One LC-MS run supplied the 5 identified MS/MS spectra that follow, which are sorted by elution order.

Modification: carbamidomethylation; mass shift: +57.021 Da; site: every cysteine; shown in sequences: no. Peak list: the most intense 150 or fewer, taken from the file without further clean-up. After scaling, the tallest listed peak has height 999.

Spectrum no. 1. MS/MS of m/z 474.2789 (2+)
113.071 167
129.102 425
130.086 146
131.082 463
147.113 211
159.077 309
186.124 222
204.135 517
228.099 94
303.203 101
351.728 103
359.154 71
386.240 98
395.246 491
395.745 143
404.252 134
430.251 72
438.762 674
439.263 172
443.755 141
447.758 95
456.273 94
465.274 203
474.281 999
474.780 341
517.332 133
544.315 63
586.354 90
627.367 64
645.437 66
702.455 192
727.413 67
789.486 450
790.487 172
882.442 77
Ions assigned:
ion	m/z
y1	147.113
y2	204.135
y3	303.203
y4	404.252
y5	517.332
y6	645.437
y7	702.455
y7++	351.728
y8	789.486
y8++	395.246
y9++	438.762
b2	159.077
b6	544.315
y1-H2O	129.102
y1-NH3	130.086
y2-H2O	186.124
y4-H2O	386.240
y9-NH3++	430.251
b3-H2O	228.099
a2	131.082
precursor-H2O++	465.274
precursor++	474.281
y8++ isotope	395.745
y9++ isotope	439.263
precursor++ isotope	474.780
y8 isotope	790.487
Best match: ASSGKLTVGK
Est. probability: 0.99
Runners-up: none found
Elemental formula: C40H74N12O14; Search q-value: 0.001; Species: Ramazzottius varieornatus

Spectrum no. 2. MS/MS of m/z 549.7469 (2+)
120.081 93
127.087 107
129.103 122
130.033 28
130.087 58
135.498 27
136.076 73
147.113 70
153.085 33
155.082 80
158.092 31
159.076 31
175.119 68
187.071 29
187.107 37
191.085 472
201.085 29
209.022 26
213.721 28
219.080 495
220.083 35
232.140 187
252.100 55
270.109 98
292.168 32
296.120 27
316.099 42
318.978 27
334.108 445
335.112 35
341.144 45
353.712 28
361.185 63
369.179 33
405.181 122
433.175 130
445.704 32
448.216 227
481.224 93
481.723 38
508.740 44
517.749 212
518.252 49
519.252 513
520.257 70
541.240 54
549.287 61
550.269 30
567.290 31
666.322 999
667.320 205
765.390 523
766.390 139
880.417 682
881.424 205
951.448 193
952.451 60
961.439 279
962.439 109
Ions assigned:
ion	m/z
y1	175.119
y2	232.140
y3	361.185
y4	448.216
y5	519.252
y6	666.322
y7	765.390
y8	880.417
y9	951.448
b2	219.080
b3	334.108
b4	433.175
y1-NH3	158.092
b2-CH4SO	155.082
b3-CH4SO	270.109
b3-H2O	316.099
b4-CH4SO	369.179
a2	191.085
a4	405.181
precursor-CH4SO++	517.749
precursor-NH3++	541.240
int(AS)	159.076
int(AD)	187.071
Imm-F	120.081
b2 isotope	220.083
b3 isotope	335.112
precursor-CH4SO++ isotope	518.252
y5 isotope	520.257
y6 isotope	667.320
y7 isotope	766.390
y8 isotope	881.424
y9 isotope	952.451
Best match: M[Oxidation]ADVFASEGR
Est. probability: 0.99
Runners-up: none found
Elemental formula: C45H71N13O17S; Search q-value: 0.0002; Species: Ramazzottius varieornatus

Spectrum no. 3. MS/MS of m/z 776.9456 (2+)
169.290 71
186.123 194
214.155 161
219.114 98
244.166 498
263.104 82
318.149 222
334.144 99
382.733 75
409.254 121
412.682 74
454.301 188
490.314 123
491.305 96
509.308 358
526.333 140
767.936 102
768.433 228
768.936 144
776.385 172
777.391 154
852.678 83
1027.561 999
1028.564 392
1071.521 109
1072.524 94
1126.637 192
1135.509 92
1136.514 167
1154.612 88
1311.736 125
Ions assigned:
ion	m/z
y2	244.166
y4	454.301
y9	1027.561
y10	1126.637
y12	1311.736
b5	526.333
b4-H2O	409.254
b5-NH3	509.308
a2	214.155
precursor-H2O++	767.936
precursor-NH3++	768.433
int(GK)	186.123
precursor-NH3++ isotope	768.936
y9 isotope	1028.564
Best match: QLGKVPANYQPLPK
Est. probability: 0.90
Runners-up: none found
Elemental formula: C72H117N19O19; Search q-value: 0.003; Species: Ramazzottius varieornatus

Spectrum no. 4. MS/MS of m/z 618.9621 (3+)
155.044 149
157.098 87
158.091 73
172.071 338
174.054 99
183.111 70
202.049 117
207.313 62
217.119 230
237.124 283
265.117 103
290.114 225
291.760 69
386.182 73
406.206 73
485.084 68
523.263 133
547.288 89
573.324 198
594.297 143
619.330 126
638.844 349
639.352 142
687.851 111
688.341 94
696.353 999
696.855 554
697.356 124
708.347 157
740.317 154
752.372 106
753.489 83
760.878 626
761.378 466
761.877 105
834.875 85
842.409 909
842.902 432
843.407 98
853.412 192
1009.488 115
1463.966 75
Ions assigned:
ion	m/z
y4	523.263
y5	594.297
y6	708.347
y11++	638.844
y12++	696.353
y13++	760.878
y14++	842.409
b2	172.071
y1-NH3	158.091
y12-NH3++	687.851
y13-NH3++	752.372
b2-NH3	155.044
y12++ isotope	696.855
y12++ 2nd isotope	697.356
y13++ isotope	761.378
y13++ 2nd isotope	761.877
Best match: GNYEDALRDLNAYNAR
Est. probability: 0.90
Runners-up: none found
Elemental formula: C78H119N25O28; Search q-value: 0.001; Species: Ramazzottius varieornatus

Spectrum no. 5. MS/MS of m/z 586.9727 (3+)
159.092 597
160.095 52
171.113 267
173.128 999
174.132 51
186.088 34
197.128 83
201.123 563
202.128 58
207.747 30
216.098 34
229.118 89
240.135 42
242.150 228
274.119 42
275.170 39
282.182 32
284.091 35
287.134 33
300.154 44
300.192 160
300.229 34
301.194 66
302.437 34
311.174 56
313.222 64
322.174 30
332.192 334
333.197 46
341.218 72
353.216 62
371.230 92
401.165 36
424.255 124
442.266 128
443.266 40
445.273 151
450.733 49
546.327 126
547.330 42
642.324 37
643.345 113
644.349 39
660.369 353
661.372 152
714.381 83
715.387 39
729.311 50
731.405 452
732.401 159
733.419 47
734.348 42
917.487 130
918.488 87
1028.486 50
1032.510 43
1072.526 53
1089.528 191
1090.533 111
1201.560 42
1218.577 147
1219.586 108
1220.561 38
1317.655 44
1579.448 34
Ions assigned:
ion	m/z
y2	275.170
y3	332.192
y4	445.273
y5	546.327
y6	660.369
y7	731.405
y8	917.487
y9	1032.510
y10	1089.528
y11	1218.577
y12	1317.655
b2	201.123
b3	300.192
b4	371.230
b5	442.266
y6-NH3	643.345
y6-NH3++	322.174
y7-NH3	714.381
y8-NH3++	450.733
y11-NH3	1201.560
b3-H2O	282.182
b4-H2O	353.216
b5-H2O	424.255
a2	173.128
int(VA)	171.113
int(AN)	186.088
int(NT)	216.098
int(VE)	229.118
int(VAA)	242.150
int(ANT)	287.134
int(AVE)	300.154
int(VAAV)	341.218
int(VEGD)	401.165
Imm-W	159.092
Imm-W isotope	160.095
a2 isotope	174.132
b2 isotope	202.128
b3 isotope	301.194
y3 isotope	333.197
b5 isotope	443.266
y5 isotope	547.330
y6-NH3 isotope	644.349
y6 isotope	661.372
y7-NH3 isotope	715.387
y7 isotope	732.401
y8 isotope	918.488
y10 isotope	1090.533
y11 isotope	1219.586
Best match: SIVAAVEGDWANTIGQK
Est. probability: 0.99
Runners-up: none found
Elemental formula: C77H123N21O26; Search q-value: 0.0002; Species: Ramazzottius varieornatus

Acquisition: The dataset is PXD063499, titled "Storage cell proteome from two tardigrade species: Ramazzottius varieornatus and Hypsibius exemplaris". Species listed for the study: Ramazzottius varieornatus and Hypsibius exemplaris. Peptides were generated by digestion with trypsin. Tandem mass spectra were obtained on Orbitrap Exploris 480 by means of HCD fragmentation.